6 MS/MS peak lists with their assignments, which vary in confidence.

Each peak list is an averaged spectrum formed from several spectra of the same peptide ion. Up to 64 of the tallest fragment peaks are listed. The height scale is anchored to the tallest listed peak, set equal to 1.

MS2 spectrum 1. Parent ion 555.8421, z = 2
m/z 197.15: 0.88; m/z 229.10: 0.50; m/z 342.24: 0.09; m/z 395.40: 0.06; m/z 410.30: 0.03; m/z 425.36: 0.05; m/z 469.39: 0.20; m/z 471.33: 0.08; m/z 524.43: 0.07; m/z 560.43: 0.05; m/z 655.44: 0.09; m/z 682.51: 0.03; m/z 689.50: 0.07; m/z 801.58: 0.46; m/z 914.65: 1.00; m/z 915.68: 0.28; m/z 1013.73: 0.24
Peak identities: y7 801.58; y8 914.65; y9 1013.73; b2 197.15; a4 395.40; a5 524.43; y8 isotope 915.68
Possible identities:
1) PVLIELIDAK | 90%
Explained intensity: 72%
Bond coverage: 3 of 9

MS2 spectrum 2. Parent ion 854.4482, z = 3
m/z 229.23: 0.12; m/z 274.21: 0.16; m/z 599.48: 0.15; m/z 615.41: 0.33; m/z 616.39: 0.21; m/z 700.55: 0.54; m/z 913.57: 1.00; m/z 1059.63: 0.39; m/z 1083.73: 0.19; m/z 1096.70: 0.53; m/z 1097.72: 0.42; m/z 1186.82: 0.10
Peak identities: y5 599.48; y6 700.55; y9 1059.63; b5 615.41; b10 1096.70; b10 isotope 1097.72
Possible identities:
1) NLHLHPTALVWGYFPDTVPDLR | 60%

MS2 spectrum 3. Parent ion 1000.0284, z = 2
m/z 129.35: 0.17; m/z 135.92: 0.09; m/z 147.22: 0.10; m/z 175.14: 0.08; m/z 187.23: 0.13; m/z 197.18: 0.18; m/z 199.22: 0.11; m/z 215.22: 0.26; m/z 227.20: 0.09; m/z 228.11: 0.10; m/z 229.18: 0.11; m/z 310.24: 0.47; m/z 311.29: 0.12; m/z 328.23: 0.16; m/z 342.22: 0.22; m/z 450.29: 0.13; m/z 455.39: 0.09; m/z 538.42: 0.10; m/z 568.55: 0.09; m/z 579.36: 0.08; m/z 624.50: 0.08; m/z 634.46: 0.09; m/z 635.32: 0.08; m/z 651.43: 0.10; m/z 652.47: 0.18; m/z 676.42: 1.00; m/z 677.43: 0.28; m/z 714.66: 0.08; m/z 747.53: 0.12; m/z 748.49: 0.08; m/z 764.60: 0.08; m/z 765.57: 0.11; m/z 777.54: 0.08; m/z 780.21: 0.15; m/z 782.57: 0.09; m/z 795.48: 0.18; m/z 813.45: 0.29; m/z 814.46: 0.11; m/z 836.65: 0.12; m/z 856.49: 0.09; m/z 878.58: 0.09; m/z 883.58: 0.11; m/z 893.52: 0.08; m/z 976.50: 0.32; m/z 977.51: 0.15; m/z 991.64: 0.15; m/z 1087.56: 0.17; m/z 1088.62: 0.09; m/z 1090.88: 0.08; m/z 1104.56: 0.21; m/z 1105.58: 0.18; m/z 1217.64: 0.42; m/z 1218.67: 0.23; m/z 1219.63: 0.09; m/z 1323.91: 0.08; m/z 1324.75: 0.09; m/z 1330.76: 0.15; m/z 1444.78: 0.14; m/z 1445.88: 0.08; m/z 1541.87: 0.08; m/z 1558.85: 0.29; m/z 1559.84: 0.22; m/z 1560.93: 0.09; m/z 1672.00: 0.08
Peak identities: y1 147.22; y4 450.29; y5 579.36; y6 676.42; y7 813.45; y8 976.50; y9 1104.56; y10 1217.64; y11 1330.76; y12 1444.78; y13 1558.85; y13^2 780.21; y14 1672.00; y14^2 836.65; b2 215.22; b3 328.23; b7 782.57; b11 1323.91; y7-H2O 795.48; y9-NH3 1087.56; y13-NH3 1541.87; b2-H2O 197.18; b3-H2O 310.24; b5-NH3 538.42; b6-H2O 651.43; b6-NH3 652.47; b7-H2O 764.60; b7-NH3 765.57; b8-NH3 878.58; a2 187.23; y6 isotope 677.43; y7 isotope 814.46; y8 isotope 977.51; y9-NH3 isotope 1088.62; y9 isotope 1105.58; y10 isotope 1218.67; y12 isotope 1445.88; y13 isotope 1559.84
Possible identities:
1) LTIINNLLQYHPESSEK | 99%
Explained intensity: 73%
Bond coverage: 13 of 16

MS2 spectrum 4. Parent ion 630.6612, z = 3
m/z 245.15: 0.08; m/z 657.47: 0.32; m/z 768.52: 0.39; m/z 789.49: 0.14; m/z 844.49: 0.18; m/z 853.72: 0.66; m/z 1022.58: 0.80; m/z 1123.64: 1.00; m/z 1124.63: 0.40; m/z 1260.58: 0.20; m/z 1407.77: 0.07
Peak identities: y6 657.47; y9 1022.58; y10 1123.64; y11 1260.58; y12 1407.77; y14^2 768.52; y16^2 853.72; y2-NH3 245.15; y16-H2O^2 844.49; y10 isotope 1124.63
Possible identities:
1) LAVAGAFHTSFMQPAVSR | 90%
Explained intensity: 97%
Bond coverage: 7 of 17

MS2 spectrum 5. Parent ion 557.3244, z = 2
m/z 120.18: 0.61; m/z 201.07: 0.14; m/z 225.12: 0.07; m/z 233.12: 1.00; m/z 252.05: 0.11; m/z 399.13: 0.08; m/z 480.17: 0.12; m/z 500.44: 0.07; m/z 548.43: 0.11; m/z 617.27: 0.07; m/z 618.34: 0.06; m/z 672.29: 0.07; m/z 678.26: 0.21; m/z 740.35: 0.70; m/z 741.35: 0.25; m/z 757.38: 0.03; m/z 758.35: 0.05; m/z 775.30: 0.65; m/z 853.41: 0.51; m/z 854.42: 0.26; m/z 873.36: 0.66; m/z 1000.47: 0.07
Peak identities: y7 740.35; y8 853.41; y9 1000.47; b6 617.27; y4-NH3 480.17; a2 233.12; prec-H2O^2 548.43; immonium F 120.18; y7 isotope 741.35; y8 isotope 854.42
Possible identities:
1) LFISGVVHNK | 90%
Explained intensity: 63%
Bond coverage: 4 of 9

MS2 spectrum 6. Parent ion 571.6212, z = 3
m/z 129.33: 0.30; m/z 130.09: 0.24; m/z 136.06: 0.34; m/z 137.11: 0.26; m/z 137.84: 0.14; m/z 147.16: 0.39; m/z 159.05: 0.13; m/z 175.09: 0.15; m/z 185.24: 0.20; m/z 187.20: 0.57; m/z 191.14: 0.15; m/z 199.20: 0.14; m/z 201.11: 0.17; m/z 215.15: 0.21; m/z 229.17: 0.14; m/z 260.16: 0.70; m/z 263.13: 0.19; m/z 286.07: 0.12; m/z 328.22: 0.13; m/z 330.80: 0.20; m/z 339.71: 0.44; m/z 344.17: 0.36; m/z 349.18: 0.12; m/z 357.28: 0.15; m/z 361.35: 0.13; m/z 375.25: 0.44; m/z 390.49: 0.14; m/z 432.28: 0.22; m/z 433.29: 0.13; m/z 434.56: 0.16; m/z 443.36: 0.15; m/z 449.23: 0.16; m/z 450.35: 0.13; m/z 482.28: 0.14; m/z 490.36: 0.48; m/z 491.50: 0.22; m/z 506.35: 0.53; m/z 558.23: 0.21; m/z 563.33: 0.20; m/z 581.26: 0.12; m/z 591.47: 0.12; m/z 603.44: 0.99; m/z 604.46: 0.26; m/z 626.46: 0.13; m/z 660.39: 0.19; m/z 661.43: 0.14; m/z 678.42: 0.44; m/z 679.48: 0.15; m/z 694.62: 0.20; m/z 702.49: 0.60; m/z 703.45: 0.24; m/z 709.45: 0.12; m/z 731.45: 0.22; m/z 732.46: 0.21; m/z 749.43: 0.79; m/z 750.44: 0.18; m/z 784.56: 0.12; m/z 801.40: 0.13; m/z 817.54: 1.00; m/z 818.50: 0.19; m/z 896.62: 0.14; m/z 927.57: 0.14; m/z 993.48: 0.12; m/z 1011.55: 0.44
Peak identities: y1 147.16; y2 260.16; y4 490.36; y5 603.44; y6 702.49; y7 817.54; b3 349.18; b5 563.33; b6 678.42; b6^2 339.71; b7 749.43; b8 896.62; b9 1011.55; b9^2 506.35; y3-H2O 357.28; b4-H2O 432.28; b6-H2O 660.39; b7-H2O 731.45; b9-H2O 993.48; y3 or b7^2 375.25; y5 isotope 604.46; b6 isotope 679.48; y6 isotope 703.45; b7 isotope 750.44; y7 isotope 818.50
Possible identities:
1) PNHTLDAFDVIDDIK | 99%
Explained intensity: 57%
Bond coverage: 10 of 14

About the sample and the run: The biological material was derived from Zea mays. Ion dissociation was performed by HCD. Fragment masses are of low resolution, good to about 0.5 m/z.